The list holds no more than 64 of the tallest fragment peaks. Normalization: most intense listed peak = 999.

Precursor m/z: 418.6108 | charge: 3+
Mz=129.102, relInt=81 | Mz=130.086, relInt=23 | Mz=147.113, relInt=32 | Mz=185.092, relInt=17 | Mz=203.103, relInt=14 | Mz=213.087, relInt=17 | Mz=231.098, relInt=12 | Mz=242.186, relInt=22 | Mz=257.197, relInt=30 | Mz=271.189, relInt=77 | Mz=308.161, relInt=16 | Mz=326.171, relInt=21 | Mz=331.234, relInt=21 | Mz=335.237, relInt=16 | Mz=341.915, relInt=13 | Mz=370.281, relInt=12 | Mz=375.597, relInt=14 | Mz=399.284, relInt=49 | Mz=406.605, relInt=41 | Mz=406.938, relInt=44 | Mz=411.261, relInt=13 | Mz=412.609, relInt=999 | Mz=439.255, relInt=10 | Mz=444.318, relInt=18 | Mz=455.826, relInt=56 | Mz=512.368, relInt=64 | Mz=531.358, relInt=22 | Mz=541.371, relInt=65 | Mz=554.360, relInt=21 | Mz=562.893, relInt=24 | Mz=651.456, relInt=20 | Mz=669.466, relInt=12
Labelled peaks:
147.113: y1 +K
331.234: y3 +AL
444.318: y4 +L
541.371: y5 +P
271.189: y5(2+)
669.466: y6 +K
335.237: y6(2+)
399.284: y7(2+) +K
455.826: y8(2+) +L
512.368: y9(2+) +L
341.915: y9(3+)
562.893: y10(2+) +T
375.597: y10(3+)
231.098: b2 +ET
554.360: b10(2+)
129.102: y1-18
130.086: y1-17
242.186: y2-18
213.087: b2-18
326.171: b3-18
439.255: b4-18
203.103: a2
412.609: prec-18(3+)
257.197: int(KK)
370.281: int(LKK)
Best match: ETLLKKPLALK (confidence 0.99)
Elemental formula: C59H108N14O15; Intensity explained: 91%; Backbone bonds with an ion: 9 of 10; Observed mass: 1252.811 Da; Residues the ladder does not order: A9-L10

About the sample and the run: Sample conditions: run type: standard. Fragmentation: HCD. Sample: chemically synthesised peptides.